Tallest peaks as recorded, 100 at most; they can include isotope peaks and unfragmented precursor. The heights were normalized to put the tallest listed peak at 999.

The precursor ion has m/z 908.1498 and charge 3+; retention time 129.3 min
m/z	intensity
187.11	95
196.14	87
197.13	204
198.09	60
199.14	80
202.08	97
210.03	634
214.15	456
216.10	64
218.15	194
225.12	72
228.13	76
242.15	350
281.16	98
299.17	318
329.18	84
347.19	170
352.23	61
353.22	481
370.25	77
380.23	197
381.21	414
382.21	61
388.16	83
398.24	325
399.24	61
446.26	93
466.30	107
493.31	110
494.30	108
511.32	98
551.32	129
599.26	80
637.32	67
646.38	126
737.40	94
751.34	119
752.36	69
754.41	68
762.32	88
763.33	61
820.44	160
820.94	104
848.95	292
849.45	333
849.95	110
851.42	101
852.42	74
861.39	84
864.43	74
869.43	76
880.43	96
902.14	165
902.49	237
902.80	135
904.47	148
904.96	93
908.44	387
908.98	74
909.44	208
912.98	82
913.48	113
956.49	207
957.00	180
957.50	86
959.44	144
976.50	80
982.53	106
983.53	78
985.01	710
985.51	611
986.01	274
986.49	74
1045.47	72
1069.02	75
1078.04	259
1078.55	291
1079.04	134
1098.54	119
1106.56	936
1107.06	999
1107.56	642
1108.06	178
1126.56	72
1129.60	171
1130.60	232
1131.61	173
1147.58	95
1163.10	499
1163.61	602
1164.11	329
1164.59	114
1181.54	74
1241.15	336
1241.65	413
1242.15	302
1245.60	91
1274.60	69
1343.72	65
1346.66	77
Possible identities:
  QIGVIGWGSQGPAQAQNLRDSLVEAK (near certain)
Error: +2.8 ppm; Share of listed intensity explained: 71%; Bonds covered: 15 of 25; Protein: Ketol-acid reductoisomerase, chloroplastic (At3g58610, Q05758); Organism: Arabidopsis thaliana; Residues whose order the peaks leave open: Q1-I2, P12-Q14, A15-D20, S21-L22, A25-K26
Annotation: 198.09: int SQ-H2O | 214.15: a2 | 216.10: int SQ | 218.15: y2 | 225.12: b2-NH3 | 228.13: int NL | 242.15: b2 | 281.16: b3-H2O | 299.17: b3 | 329.18: y3-H2O | 347.19: y3 | 370.25: a4 | 380.23: b4-H2O | 381.21: b4-NH3 | 382.21: b4-NH3 isotope | 388.16: int GWGS | 398.24: b4 | 399.24: b4 isotope | 446.26: y4 | 493.31: b5-H2O | 494.30: b5-NH3 | 511.32: b5 | 551.32: b6-NH3 | 646.38: y6 | 737.40: b7-NH3 | 754.41: b7 | 820.44: y15^2 | 820.94: y15^2 isotope | 848.95: y16^2 | 849.45: y16^2 isotope | 849.95: y16^2 2nd isotope | 902.14: precursor-H2O^3 | 904.47: y17-NH3^2 | 904.96: y17-NH3^2 isotope | 912.98: y17^2 | 913.48: y17^2 isotope | 956.49: y18^2 | 957.00: y18^2 isotope | 957.50: y18^2 2nd isotope | 976.50: y19-NH3^2 | 985.01: y19^2 | 985.51: y19^2 isotope | 986.01: y19^2 2nd isotope | 1078.04: y20^2 | 1078.55: y20^2 isotope | 1079.04: y20^2 2nd isotope | 1106.56: y21^2 | 1107.06: y21^2 isotope | 1107.56: y21^2 2nd isotope | 1108.06: y21^2 3rd isotope | 1163.10: y22^2 | 1163.61: y22^2 isotope | 1164.11: y22^2 2nd isotope | 1241.15: y24^2 | 1241.65: y24^2 isotope | 1242.15: y24^2 2nd isotope | 1343.72: y12

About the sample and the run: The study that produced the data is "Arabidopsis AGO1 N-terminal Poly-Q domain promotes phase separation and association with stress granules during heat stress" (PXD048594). Sample: Arabidopsis thaliana. The sample: material: seedlings, GFP immunoprecipitate. Enzyme used for proteolysis: trypsin. The mass spectrometer was Q Exactive Plus.